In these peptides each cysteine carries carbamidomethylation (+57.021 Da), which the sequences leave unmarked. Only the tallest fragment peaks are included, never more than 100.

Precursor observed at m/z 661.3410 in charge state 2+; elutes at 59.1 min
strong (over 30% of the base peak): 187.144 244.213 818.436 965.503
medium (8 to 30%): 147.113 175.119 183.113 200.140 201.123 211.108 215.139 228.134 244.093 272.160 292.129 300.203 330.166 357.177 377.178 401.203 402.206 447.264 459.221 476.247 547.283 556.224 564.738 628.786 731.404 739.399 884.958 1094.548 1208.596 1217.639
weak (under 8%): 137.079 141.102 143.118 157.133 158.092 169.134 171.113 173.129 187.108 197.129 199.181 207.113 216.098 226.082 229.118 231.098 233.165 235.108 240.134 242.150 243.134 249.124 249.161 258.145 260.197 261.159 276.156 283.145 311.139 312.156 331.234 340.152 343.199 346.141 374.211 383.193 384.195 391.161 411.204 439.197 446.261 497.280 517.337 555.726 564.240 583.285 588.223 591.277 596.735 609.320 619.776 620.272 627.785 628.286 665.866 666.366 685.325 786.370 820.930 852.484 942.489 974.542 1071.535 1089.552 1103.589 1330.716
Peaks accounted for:
mz,ion
158.092,y1-NH3
175.119,y1
200.140,a2
211.108,b2-NH3
228.134,b2
240.134,internal AVS-H2O
258.145,internal AVS
272.160,internal SAI
340.152,b3-NH3
343.199,internal SAIA
357.177,b3
377.178,y3
391.161,internal NEF
459.221,y4-NH3
476.247,y4
547.283,y5
591.277,b5
731.404,y7
818.436,y8
965.503,y9
1094.548,y10
1208.596,y11
Peptide: LNEFSAIAVSDR
Confidence: 99%
Not ruled out: n/a
Molecular formula: C57H92N16O20; Theoretical neutral mass: 1320.6674 Da; Backbone bonds with an ion: 9 of 11; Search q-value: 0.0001; Source protein: Uncharacterized protein (EHI_001980, C4M5L2); Observed mass: 1320.667 Da; Order not shown by the fragments: A6-I7, S10-D11

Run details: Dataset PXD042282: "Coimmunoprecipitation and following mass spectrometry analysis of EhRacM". Sample origin: Entamoeba histolytica HM-1:IMSS. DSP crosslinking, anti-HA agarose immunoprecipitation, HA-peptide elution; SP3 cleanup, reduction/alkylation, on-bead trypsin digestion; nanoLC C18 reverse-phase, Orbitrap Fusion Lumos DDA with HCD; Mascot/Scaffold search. Digestion of the proteins employed trypsin. Run on Orbitrap Fusion Lumos.